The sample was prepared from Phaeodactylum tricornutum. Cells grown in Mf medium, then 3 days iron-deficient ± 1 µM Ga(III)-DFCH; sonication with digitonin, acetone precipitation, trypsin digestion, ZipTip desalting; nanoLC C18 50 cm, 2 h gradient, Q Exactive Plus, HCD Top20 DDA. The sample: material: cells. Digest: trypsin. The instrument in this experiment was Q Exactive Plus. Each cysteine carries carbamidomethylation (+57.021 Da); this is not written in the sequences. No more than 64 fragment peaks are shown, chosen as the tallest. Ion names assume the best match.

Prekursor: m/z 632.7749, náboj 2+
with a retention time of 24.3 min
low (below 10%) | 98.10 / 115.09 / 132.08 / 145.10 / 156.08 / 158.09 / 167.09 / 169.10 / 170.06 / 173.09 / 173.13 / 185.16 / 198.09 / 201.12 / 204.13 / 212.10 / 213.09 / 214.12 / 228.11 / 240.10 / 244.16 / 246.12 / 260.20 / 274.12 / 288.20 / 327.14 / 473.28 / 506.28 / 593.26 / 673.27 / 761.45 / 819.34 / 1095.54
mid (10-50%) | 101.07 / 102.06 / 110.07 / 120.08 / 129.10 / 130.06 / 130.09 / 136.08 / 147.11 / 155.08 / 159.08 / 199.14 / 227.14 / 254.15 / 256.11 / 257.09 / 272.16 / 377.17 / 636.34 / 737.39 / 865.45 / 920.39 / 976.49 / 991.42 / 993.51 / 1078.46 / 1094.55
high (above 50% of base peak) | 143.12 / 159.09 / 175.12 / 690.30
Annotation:
mz,ion
175.12,y1
377.17,y3
593.26,y5
690.30,y6
819.34,y7
920.39,y8
991.42,y9
1078.46,y10
274.12,b2
158.09,y1-NH3
673.27,y6-NH3
256.11,b2-H2O
327.14,b3-H2O
246.12,a2
102.06,imm. E
159.09,imm. W
Candidate sequences:
* WSATEPTDSDR (very high)
Elemental formula: C52H77N15O22; Intensity explained: 35%; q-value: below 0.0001; Source protein: Protein LOW PSII ACCUMULATION 1, chloroplastic (PHATRDRAFT_46317, B7G0T5); Residues: 293-303